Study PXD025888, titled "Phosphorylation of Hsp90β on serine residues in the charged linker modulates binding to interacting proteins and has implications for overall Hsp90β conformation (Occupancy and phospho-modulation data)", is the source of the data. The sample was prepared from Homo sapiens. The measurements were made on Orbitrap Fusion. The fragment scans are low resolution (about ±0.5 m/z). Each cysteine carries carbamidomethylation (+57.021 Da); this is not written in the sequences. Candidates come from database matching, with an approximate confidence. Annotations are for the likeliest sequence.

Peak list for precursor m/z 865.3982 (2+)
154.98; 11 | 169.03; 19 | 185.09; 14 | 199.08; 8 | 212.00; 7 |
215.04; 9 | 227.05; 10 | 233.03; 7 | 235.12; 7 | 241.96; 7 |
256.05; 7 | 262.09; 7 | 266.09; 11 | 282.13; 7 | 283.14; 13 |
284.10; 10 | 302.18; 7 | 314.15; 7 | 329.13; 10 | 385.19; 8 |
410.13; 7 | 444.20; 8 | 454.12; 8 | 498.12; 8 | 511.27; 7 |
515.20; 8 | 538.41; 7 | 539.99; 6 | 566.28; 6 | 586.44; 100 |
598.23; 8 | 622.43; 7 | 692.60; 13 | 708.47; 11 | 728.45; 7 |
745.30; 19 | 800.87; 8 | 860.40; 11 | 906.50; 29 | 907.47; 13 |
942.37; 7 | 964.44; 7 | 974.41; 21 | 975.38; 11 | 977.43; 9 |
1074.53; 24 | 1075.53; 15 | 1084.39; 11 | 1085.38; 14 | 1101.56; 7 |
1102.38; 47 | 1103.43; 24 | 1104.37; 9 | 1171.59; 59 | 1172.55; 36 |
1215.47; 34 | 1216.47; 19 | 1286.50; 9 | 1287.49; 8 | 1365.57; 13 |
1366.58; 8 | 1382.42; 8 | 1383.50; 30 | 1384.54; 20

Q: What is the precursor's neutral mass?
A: 1728.782 Da, from (m/z − 1.00728) × 2.

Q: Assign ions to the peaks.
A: 185.09 = y1+ +R(+10.01) | 511.27 = y3+ +YY | 598.23 = y4+ +S | 745.30 = y5+ +F | 860.40 = y6+ +D | 974.41 = y7+ +N | 1102.38 = y8+ +Q | 1215.47 = y9+ +I | 1286.50 = y10+ +A | 1383.50 = y11+ +P | 692.60 = y11++ | 233.03 = b2+ +MT | 444.20 = b4+ +NP | 515.20 = b5+ +A | 1382.42 = b12+ | 1084.39 = y8-H2O+ | 1085.38 = y8-NH3+ | 215.04 = b2-H2O+ | 329.13 = b3-H2O+ | 498.12 = b5-NH3+ | 1365.57 = b12-NH3+ or y11-H2O+ | 975.38 = y7+ isotope | 1103.43 = y8+ isotope | 1216.47 = y9+ isotope | 1287.49 = y10+ isotope | 1384.54 = y11+ isotope

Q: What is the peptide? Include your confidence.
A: MTNPAIQNDFSYYR(+10.01) - very high

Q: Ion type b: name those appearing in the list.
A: b2, b4, b5 and b12.

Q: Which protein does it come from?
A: CYFIP-related Rac1 interactor B (CYRIB, Q9NUQ9), residues 147 to 160.

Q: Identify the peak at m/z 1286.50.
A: Peak at m/z 1286.50, assigned y10+: the last 10 residues (AIQNDFSYYR), charge 1+.

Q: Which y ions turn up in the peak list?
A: y1, y3, y4, y5, y6, y7, y8, y9, y10 and y11.